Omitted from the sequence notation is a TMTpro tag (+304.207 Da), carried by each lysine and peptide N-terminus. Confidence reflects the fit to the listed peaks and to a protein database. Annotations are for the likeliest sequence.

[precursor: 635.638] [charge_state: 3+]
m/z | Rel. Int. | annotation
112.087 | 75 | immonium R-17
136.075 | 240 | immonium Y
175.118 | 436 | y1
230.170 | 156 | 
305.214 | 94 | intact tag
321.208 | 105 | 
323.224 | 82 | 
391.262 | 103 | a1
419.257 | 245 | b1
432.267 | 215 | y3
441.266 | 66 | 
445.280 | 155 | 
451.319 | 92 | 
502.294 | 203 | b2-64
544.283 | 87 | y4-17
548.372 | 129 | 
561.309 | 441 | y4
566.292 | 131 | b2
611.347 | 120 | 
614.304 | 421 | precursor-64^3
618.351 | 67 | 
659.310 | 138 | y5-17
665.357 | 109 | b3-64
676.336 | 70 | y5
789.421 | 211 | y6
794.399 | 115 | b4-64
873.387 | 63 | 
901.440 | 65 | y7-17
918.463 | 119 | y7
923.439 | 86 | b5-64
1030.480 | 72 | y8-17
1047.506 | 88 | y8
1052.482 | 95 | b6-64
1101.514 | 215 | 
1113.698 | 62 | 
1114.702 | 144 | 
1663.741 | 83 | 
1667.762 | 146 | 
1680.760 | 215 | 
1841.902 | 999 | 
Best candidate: NM(+15.99)YEEEIN(+0.98)ETRR
Conf.: 99%
Modified residues: oxidation on M2 and deamidation on N8 | Formula: C72[13C]7H126N20[15N]2O30S | Monoisotopic mass: 1903.8906 Da | Share of listed intensity explained: 57% | Backbone bonds with an ion: 9 of 11 | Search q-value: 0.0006 | Protein match: Lamin-B1 (Lmnb1, P14733) | Position in protein: 211-222 | Protein's organism: Mus musculus | Measured neutral mass: 1903.892 Da | Order not fixed by the main ion series: Y3-E4, T10-R11

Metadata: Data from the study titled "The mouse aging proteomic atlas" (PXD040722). The sample is from Mus musculus. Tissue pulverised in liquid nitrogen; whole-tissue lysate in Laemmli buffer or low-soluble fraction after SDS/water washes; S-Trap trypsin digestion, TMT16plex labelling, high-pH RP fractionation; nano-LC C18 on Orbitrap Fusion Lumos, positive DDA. Sample conditions: strain: C57BL/6J; genotype: wild type; mixed in run: ages 6, 15, 24 and 30 months. Peptides were generated by digestion with trypsin. Instrument: Orbitrap Fusion Lumos.